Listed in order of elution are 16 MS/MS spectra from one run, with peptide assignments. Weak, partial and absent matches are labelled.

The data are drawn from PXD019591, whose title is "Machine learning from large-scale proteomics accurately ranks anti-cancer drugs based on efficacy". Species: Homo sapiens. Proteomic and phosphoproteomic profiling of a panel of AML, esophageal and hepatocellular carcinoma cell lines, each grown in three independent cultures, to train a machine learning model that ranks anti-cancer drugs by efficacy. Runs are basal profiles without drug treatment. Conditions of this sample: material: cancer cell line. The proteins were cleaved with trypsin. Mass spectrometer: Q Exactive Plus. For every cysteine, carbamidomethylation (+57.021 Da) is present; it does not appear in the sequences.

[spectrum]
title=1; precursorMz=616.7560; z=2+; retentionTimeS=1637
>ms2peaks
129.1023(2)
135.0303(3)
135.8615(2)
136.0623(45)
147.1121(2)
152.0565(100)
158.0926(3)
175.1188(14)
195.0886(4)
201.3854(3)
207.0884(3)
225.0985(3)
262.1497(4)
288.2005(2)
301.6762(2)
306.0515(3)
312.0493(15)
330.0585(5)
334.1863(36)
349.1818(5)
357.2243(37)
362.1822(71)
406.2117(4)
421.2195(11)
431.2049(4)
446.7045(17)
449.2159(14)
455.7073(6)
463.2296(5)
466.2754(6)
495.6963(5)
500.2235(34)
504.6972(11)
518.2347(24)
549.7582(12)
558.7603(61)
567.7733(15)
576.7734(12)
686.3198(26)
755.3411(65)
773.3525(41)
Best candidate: (-17.03)-QLHSS(+79.97)PGNSSR
Conf.: near certain, 99%
Precursor mass error: -0.7 ppm | Share of listed intensity explained: 40% | Protein: Beta/gamma crystallin domain-containing protein 1 (CRYBG1, Q9Y4K1)
Identified fragments: b3 362.1822 | y8-H3PO4 773.3525 | a3 334.1863 | y7-H3PO4 686.3198 | b5-H3PO4 518.2347 | prec-H3PO4^2 567.7733 | y1 175.1188 | b4 449.2159 | a4 421.2195 | y9^2 504.6972 | y9-H3PO4^2 455.7073 | y9-H2O^2 495.6963 | y4 463.2296 | y3 349.1818 | b4-H2O 431.2049 | y2 262.1497 | y1-NH3 158.0926

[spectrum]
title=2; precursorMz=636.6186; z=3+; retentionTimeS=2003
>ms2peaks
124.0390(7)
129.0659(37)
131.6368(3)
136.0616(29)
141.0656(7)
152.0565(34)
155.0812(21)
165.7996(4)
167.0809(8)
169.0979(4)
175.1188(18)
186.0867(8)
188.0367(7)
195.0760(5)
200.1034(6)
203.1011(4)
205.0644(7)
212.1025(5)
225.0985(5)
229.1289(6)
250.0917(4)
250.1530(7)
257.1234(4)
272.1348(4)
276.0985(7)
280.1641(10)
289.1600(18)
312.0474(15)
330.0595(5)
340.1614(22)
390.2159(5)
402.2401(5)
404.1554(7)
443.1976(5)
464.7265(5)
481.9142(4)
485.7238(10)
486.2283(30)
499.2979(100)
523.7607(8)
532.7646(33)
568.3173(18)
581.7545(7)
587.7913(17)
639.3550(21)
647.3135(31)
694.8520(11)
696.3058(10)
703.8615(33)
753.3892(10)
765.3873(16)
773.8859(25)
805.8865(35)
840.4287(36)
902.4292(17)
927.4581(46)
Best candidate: AGAGM(+15.99)ITQHSSNAS(+79.97)PINR
Conf.: near certain, 99%
Precursor mass error: -0.9 ppm | Share of listed intensity explained: 63% | Protein: SAFB-like transcription modulator (SLTM, Q9NWH9)
Identified fragments: y4 499.2979 | y9-H3PO4 927.4581 | b2 129.0659 | y8-H3PO4 840.4287 | y15-H3PO4^2 805.8865 | y10-H3PO4^2 532.7646 | y13-H3PO4^2 703.8615 | y12-H3PO4^2 647.3135 | b5-CH4SO 340.1614 | y6-H3PO4 639.3550 | y2 289.1600 | y5-H3PO4 568.3173 | y1 175.1188 | y12^2 696.3058 | y7-H3PO4 753.3892 | b10^2 485.7238 | internal-NA 186.0867 | y4^2 250.1530 | internal-GM(+15.99) 205.0644 | y10^2 581.7545 | internal-AGM(+15.99) 276.0985 | b5 404.1554 | b3 200.1034 | a4 229.1289 | y3 402.2401 | internal-HS 225.0985 | y2-NH3 272.1348 | b4 257.1234

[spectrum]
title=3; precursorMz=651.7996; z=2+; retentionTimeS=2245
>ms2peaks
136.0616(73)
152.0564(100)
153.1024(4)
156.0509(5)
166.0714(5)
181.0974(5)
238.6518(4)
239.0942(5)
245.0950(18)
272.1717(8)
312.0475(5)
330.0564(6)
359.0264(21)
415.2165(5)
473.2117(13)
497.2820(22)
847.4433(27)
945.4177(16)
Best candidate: IPM(+15.99)PPSS(+79.97)PQPR
Conf.: likely, 70%
Not ruled out: IPM(+15.99)PPS(+79.97)SPQPR - long shot, 20%
Protein: RelA-associated inhibitor (PPP1R13L, Q8WUF5)
Identified fragments for the leading candidate: y8-H3PO4 847.4433 | y4 497.2820 | y8 945.4177 | y8^2 473.2117 | y2 272.1717

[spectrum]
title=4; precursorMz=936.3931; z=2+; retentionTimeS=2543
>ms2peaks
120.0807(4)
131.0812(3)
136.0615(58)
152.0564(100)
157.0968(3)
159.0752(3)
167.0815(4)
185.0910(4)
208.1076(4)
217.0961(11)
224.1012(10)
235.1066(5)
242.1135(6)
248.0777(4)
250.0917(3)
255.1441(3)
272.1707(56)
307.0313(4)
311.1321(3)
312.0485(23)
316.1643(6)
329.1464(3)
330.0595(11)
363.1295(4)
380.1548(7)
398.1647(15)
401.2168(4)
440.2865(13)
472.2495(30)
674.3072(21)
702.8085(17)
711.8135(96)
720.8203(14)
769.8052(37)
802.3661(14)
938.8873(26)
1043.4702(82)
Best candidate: FSVPSGSS(+79.97)PGSQSDAEPR
Conf.: toss-up, 60%
Not ruled out: FSVPSGS(+79.97)SPGSQSDAEPR - long shot, 20%; FSVPS(+79.97)GSSPGSQSDAEPR - long shot, 10%
Protein: Centrosomal protein of 192 kDa (CEP192, Q8TEP8)
Identified fragments for the leading candidate: y10 1043.4702 | y2 272.1707 | y15^2 769.8052 | y4 472.2495 | y6 674.3072 | y7 802.3661 | y15-H3PO4^2 720.8203 | b2-H2O 217.0961 | internal-PSG-H2O 224.1012 | internal-PSG 242.1135 | b3-H2O 316.1643 | b2 235.1066 | internal-PS 185.0910 | imm F 120.0807 | internal-PS-H2O 167.0815 | y3 401.2168 | y2-NH3 255.1441 | internal-PSGS 329.1464 | internal-PS-CO 157.0968

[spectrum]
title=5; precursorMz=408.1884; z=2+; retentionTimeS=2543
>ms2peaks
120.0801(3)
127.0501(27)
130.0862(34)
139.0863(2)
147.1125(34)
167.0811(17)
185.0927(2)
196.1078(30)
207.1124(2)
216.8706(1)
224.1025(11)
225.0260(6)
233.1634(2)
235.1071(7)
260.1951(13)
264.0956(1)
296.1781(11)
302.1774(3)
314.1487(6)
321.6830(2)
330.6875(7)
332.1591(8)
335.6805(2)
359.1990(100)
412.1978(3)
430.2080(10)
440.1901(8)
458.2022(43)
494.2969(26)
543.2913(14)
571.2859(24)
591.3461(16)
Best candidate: GS(+79.97)PSFLK
Conf.: near certain, 99%
Precursor mass error: -0.5 ppm | Share of listed intensity explained: 83% | Protein: Protein FAM83B (FAM83B, Q5T0W9)
Identified fragments: prec-H3PO4^2 359.1990 | b5-H3PO4 458.2022 | y1-NH3 130.0862 | y1 147.1125 | b2-H3PO4 127.0501 | y4 494.2969 | b6-H3PO4 571.2859 | internal-PS-H2O 167.0811 | y5 591.3461 | y2 260.1951 | y5^2 296.1781 | b3-H3PO4 224.1025 | internal-PSF 332.1591 | internal-SF 235.1071 | y6-H3PO4^2 330.6875 | internal-PSF-H2O 314.1487 | b2 225.0260 | imm F 120.0801 | internal-PS 185.0927 | internal-SF-CO 207.1124

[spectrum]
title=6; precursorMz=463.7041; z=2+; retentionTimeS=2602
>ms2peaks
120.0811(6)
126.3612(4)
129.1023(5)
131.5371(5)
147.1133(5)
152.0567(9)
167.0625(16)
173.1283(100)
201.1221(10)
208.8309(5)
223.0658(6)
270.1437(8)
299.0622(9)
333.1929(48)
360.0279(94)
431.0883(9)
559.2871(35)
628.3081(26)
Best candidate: SIS(+79.97)PEWK
Conf.: near certain, 98%
Precursor mass error: -1.1 ppm | Share of listed intensity explained: 59% | Protein: Unconventional myosin-Ic (MYO1C, O00159)
Identified fragments: a2 173.1283 | y2 333.1929 | y4 559.2871 | y5-H3PO4 628.3081 | b2 201.1221 | b3-H3PO4 270.1437 | y1-H2O 129.1023 | y1 147.1133

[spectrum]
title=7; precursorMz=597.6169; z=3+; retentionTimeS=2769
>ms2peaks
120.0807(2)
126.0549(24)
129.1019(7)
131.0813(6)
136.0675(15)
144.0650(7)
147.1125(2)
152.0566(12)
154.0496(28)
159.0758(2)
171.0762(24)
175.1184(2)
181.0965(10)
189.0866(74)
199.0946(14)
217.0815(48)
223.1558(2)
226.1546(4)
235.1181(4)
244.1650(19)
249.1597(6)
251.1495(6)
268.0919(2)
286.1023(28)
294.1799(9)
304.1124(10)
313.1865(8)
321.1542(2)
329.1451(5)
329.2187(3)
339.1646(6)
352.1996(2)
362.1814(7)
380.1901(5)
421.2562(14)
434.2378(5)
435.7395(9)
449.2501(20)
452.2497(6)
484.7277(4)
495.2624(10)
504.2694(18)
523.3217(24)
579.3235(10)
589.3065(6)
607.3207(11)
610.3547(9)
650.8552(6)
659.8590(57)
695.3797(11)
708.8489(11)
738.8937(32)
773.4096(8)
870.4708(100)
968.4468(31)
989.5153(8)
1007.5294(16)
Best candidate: SESAPTLHPYSPLS(+79.97)PK
Conf.: very likely, 90%
Not ruled out: SESAPTLHPYS(+79.97)PLSPK - long shot, 5%
Precursor mass error: +0.0 ppm | Share of listed intensity explained: 68% | Protein: RelA-associated inhibitor (PPP1R13L, Q8WUF5)
Identified fragments for the leading candidate: y8-H3PO4 870.4708 | a2 189.0866 | y12-H3PO4^2 659.8590 | b2 217.0815 | y14-H3PO4^2 738.8937 | y8 968.4468 | b3-H2O 286.1023 | y5-H3PO4 523.3217 | internal-PTLH 449.2501 | y2 244.1650 | y9-H3PO4^2 504.2694 | y9-H3PO4 1007.5294 | y13-H3PO4^2 695.3797 | y12^2 708.8489 | b3 304.1124 | y6-H3PO4 610.3547 | y8-H3PO4^2 435.7395 | y3-H3PO4 313.1865 | y1-H2O 129.1019 | internal-LH 251.1495 | internal-SA-CO 131.0813 | y2-H2O 226.1546 | y8^2 484.7277 | internal-HP 235.1181 | y1 147.1125 | internal-TLH 352.1996 | internal-SA 159.0758 | internal-LH-CO 223.1558

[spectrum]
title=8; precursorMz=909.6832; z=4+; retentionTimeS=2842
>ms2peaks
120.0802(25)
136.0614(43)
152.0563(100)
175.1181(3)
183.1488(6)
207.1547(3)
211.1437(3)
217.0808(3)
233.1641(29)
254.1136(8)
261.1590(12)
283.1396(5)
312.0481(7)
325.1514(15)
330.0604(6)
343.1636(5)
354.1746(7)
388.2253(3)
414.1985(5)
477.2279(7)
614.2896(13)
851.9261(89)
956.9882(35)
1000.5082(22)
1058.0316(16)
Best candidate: FLSAQSHSTS(+79.97)PQGLDSPLPLEGSGAHQVLHNESK
Conf.: long shot, 30%
Not ruled out: FLS(+79.97)AQSHSTSPQGLDSPLPLEGSGAHQVLHNESK - long shot, 10%; FLSAQSHS(+79.97)TSPQGLDSPLPLEGSGAHQVLHNESK - long shot, 5%; FLSAQS(+79.97)HSTSPQGLDSPLPLEGSGAHQVLHNESK - long shot, 5%
Identified fragments for the leading candidate: y16^2 851.9261 | y18^2 956.9882 | a2 233.1641 | imm F 120.0802 | y19^2 1000.5082 | y20^2 1058.0316 | y5 614.2896 | b2 261.1590 | y4 477.2279 | internal-PL-CO 183.1488 | internal-QGLD 414.1985 | internal-PQG 283.1396 | internal-PL 211.1437 | internal-ES 217.0808

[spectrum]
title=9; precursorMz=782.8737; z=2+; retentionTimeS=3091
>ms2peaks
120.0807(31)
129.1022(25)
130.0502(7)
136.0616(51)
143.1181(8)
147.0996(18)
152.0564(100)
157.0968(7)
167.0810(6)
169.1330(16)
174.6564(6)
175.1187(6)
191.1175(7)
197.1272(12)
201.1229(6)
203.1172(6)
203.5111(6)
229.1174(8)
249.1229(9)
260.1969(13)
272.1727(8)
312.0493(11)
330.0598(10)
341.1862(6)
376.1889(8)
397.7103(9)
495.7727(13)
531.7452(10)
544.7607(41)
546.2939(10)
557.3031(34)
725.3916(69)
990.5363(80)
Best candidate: IDFTPVS(+79.97)PAPSPTR
Conf.: near certain, 99%
Precursor mass error: -0.4 ppm | Share of listed intensity explained: 54% | Protein: PABIR family member 2 (PABIR2, Q7Z309)
Identified fragments: y10-H3PO4 990.5363 | y7 725.3916 | y10^2 544.7607 | y5 557.3031 | imm F 120.0807 | internal-PV-CO 169.1330 | y10-H3PO4^2 495.7727 | internal-PV 197.1272 | y11-H3PO4^2 546.2939 | internal-FT 249.1229 | y8-H3PO4^2 397.7103 | b2 229.1174 | b3 376.1889 | a2 201.1229 | y1 175.1187

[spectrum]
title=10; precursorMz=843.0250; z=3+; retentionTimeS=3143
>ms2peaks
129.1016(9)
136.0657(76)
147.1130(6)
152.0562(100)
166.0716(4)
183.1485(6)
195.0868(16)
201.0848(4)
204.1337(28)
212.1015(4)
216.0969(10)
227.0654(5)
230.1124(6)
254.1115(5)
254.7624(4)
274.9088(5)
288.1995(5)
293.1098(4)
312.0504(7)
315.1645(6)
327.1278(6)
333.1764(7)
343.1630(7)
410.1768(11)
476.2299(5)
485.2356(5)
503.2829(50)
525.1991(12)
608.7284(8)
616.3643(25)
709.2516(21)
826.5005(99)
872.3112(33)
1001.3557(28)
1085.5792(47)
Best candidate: HGSGADS(+79.97)DYENTQSGDPLLGLEGK
Conf.: very likely, 95%
Precursor mass error: -0.6 ppm | Share of listed intensity explained: 64% | Protein: ARF GTPase-activating protein GIT1 (GIT1, Q9Y2X7)
Identified fragments: y8 826.5005 | y5 503.2829 | y11 1085.5792 | b9-H3PO4 872.3112 | b10-H3PO4 1001.3557 | y2 204.1337 | y6 616.3643 | b8-H3PO4 709.2516 | b2 195.0868 | b6 525.1991 | b5 410.1768 | internal-NT 216.0969 | y1-H2O 129.1016 | b12-H3PO4^2 608.7284 | y3 333.1764 | y3-H2O 315.1645 | y1 147.1130 | internal-TQ 230.1124 | internal-YE 293.1098 | internal-TQ-H2O 212.1015

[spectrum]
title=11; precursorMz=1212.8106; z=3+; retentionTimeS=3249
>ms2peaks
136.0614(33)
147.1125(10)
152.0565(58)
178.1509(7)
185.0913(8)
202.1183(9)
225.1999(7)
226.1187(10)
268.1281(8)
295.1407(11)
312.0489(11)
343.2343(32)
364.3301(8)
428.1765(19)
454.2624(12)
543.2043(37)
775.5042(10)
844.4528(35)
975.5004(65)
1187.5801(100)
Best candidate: GAPSQDDESGGIEDS(+79.97)PDRGACST(+79.97)PDMPQFEPVK
Conf.: long shot, 20%
Not ruled out: GAPSQDDESGGIEDS(+79.97)PDRGACS(+79.97)TPDMPQFEPVK - long shot, 5%; GAPS(+79.97)QDDESGGIEDS(+79.97)PDRGACSTPDMPQFEPVK - long shot, 5%; GAPSQDDES(+79.97)GGIEDS(+79.97)PDRGACSTPDMPQFEPVK - long shot, 5%
Identified fragments for the leading candidate: y10 1187.5801 | y8 975.5004 | internal-PSQDD 543.2043 | y7 844.4528 | y3 343.2343 | internal-PSQD 428.1765 | y4-H2O 454.2624 | b4-H2O 295.1407 | y1 147.1125 | b3 226.1187 | internal-PS 185.0913

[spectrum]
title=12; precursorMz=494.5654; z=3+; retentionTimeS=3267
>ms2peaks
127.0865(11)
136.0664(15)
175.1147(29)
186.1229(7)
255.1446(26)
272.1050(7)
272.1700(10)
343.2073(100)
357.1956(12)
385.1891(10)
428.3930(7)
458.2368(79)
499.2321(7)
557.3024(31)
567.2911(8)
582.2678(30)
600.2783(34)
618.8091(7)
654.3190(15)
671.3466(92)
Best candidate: AMS(+79.97)LNTLNVDAPR
Conf.: near certain, 98%
Precursor mass error: -0.1 ppm | Share of listed intensity explained: 76% | Protein: Kinesin light chain 3 (KLC3, Q6P597)
Identified fragments: y3 343.2073 | y6 671.3466 | y4 458.2368 | b6-H3PO4 600.2783 | y5 557.3024 | y2-NH3 255.1446 | y6-NH3 654.3190 | b4-H3PO4 385.1891 | y2 272.1700 | b3-H3PO4 272.1050 | b5-H3PO4 499.2321

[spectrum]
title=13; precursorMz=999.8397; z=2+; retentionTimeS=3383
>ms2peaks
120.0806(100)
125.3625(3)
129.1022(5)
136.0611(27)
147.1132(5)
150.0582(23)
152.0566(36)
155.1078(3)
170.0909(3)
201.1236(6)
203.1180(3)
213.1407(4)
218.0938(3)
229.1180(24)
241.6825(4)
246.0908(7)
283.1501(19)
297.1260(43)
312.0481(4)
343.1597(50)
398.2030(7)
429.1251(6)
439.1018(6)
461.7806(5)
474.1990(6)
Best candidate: VENMSSNQDGNDS(+79.97)DEFM
Conf.: toss-up, 45%
Not ruled out: VENMSS(+79.97)NQDGNDSDEFM - long shot, 35%; VENMS(+79.97)SNQDGNDSDEFM - long shot, 15%
Protein: Coiled-coil domain-containing protein 25 (CCDC25, Q86WR0)
Identified fragments for the leading candidate: imm F 120.0806 | b3 343.1597 | y2 297.1260 | b2 229.1180 | y1 150.0582 | internal-NM 246.0908 | b4 474.1990 | a2 201.1236 | internal-NM-CO 218.0938

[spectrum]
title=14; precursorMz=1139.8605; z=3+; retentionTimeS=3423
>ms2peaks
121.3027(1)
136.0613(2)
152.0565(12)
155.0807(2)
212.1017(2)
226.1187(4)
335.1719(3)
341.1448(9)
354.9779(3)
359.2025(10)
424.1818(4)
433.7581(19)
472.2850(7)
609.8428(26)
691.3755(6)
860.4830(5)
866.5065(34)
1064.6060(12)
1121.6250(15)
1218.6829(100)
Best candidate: TSSDSALHTSVMNPS(+79.97)PQDTYPGPTPPSILPSR
Conf.: long shot, 20%
Not ruled out: TSS(+79.97)DSALHTSVMNPSPQDTYPGPTPPSILPSR - long shot, 5%; TSSDS(+79.97)ALHTSVMNPSPQDTYPGPTPPSILPSR - long shot, 5%; T(+79.97)SSDSALHTSVMNPSPQDTYPGPTPPSILPSR - long shot, 5%
Identified fragments for the leading candidate: y12 1218.6829 | y8 866.5065 | y12^2 609.8428 | y8^2 433.7581 | y11 1121.6250 | y10 1064.6060 | y3 359.2025 | internal-PQD 341.1448 | y4 472.2850 | y13^2 691.3755 | internal-PQ 226.1187 | internal-PG 155.0807 | internal-NP 212.1017

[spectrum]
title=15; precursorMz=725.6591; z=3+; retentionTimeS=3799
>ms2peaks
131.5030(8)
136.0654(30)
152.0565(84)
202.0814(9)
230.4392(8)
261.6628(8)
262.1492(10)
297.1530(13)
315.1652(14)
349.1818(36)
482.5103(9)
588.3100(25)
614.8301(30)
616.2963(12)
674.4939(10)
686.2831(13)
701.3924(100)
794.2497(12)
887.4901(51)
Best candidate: NSLLAGGDDDTMSVIS(+79.97)GISSR
Conf.: very likely, 85%
Precursor mass error: -0.4 ppm | Share of listed intensity explained: 56% | Protein: Cohesin subunit SA-2 (STAG2, Q8N3U4)
Identified fragments: y7-H3PO4 701.3924 | y9-H3PO4 887.4901 | y3 349.1818 | y6-H3PO4 588.3100 | b3 315.1652 | b3-H2O 297.1530 | y6 686.2831 | y2 262.1492 | b2 202.0814

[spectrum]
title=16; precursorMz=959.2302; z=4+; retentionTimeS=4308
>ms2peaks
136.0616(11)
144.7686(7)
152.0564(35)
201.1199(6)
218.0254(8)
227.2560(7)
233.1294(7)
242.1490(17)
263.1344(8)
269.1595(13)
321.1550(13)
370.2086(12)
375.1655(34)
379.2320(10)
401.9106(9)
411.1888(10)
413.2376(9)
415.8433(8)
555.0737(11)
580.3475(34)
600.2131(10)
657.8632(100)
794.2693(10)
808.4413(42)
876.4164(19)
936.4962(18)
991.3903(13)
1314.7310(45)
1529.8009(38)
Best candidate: LQGELLPTYTHYLPPGS(+79.97)PTPYNPPLAGAPMPLTHL
Conf.: long shot, 35%
Not ruled out: LQGELLPTYTHYLPPGSPT(+79.97)PYNPPLAGAPMPLTHL - long shot, 20%
Identified fragments for the leading candidate: y13^2 657.8632 | y13 1314.7310 | y7 808.4413 | b13 1529.8009 | y5 580.3475 | internal-PYN 375.1655 | y9 936.4962 | b2 242.1490 | y2 269.1595 | y3 370.2086 | b4-NH3 411.1888 | internal-PPLA 379.2320 | internal-GELL 413.2376